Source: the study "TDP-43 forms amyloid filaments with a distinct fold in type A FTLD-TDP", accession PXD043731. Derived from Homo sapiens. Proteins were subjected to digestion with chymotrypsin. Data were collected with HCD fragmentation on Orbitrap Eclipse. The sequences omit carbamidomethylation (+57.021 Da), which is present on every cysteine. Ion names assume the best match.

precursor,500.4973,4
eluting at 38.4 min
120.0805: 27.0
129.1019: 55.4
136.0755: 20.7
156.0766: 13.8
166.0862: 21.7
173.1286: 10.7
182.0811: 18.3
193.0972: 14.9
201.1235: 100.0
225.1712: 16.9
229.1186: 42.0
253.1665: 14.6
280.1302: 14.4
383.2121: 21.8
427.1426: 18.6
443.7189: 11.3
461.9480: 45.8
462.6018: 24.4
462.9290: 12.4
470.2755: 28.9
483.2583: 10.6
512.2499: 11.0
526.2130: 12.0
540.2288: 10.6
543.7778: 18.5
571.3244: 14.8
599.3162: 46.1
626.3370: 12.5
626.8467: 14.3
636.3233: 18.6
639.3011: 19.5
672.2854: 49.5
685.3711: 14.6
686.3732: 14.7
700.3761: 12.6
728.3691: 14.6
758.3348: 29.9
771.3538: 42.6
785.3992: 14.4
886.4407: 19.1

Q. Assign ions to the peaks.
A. y1 (156.0766), y3 (383.2121), y7++ (443.7189), b4 (470.2755), y9++ (543.7778), a5 (571.3244), b5 (599.3162), y11++ (636.3233), b6 (728.3691), y6 (758.3348), b7 (785.3992), y7 (886.4407)

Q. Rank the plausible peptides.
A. ARLEEEGQSLKDEMARH [99%]